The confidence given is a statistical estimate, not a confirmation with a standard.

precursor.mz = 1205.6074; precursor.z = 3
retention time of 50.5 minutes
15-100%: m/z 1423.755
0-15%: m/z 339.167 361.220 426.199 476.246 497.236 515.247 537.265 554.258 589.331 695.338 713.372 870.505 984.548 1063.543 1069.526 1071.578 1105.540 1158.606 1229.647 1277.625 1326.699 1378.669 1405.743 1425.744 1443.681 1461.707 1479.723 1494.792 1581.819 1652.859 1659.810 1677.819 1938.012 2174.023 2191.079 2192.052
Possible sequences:
#1 ELKEGSTSTTATATTPTPTSASAPPASSNPALIDSVR: very strong, 99%
Modifications: none
Chemical formula: C151H252N42O60
Monoisotopic mass: 3613.7959 Da
Explained intensity: 88%
Bond coverage: 18 of 36
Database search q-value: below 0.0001
Precursor neutral mass: 3613.800 Da
Explained peaks: 361.220 y3, 476.246 y4, 515.247 int. PTSASA, 554.258 int. PPASSN, 589.331 y5, 870.505 y8, 984.548 y9, 1071.578 y10, 1105.540 b11, 1158.606 y11, 1229.647 y12, 1277.625 b13, 1326.699 y13, 1378.669 b14, 1405.743 y14-H2O, 1423.755 y14, 1461.707 b15-H2O, 1479.723 b15, 1494.792 y15, 1581.819 y16, 1652.859 y17, 1659.810 b17-H2O, 1677.819 b17, 1938.012 y20, 2192.052 b23

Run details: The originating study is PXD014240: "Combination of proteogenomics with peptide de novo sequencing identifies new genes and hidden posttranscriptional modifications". The sample was sourced from Sordaria macrospora. Conditions of this sample: strain: R19027 (wild type); genotype: wild type; genome: PRJNA391581; material: mycelium; time: 7 days; medium: BMM liquid medium; method: trypsin digestion, pH 8. Proteolytic enzyme: trypsin.